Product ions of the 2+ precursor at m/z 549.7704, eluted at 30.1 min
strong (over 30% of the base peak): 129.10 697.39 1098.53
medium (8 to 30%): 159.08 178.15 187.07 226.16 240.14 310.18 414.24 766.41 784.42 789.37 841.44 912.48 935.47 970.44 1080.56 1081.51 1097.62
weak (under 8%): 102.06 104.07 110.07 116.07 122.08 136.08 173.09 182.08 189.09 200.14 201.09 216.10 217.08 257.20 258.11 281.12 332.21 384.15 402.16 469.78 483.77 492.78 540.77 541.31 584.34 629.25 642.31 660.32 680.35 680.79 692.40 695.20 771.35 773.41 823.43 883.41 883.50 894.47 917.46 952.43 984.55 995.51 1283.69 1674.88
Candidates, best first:
1) KSDESLEKY, probability 85%
Elemental formula: C47H75N11O19
Calculated mass: 1097.5241 Da
Precursor mass error: +2.0 ppm
Matched intensity: 29%
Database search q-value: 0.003
Species: Homo sapiens
Fragment annotation: y1 (182.08), y2 (310.18), y7 (883.41), y8 (970.44), b6 (660.32), b7 (789.37), b8 (917.46), y8-H2O (952.43), b6-H2O (642.31), b7-H2O (771.35), precursor-H2O++ (540.77), precursor (1098.53), immonium E (102.06), immonium Y (136.08)

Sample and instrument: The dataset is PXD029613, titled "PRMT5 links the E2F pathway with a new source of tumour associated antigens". Derived from Homo sapiens. Sample conditions: strain: HCT116; material: colon cancer cells. There was no protease digestion in this experiment. Data acquired on Orbitrap Fusion Lumos.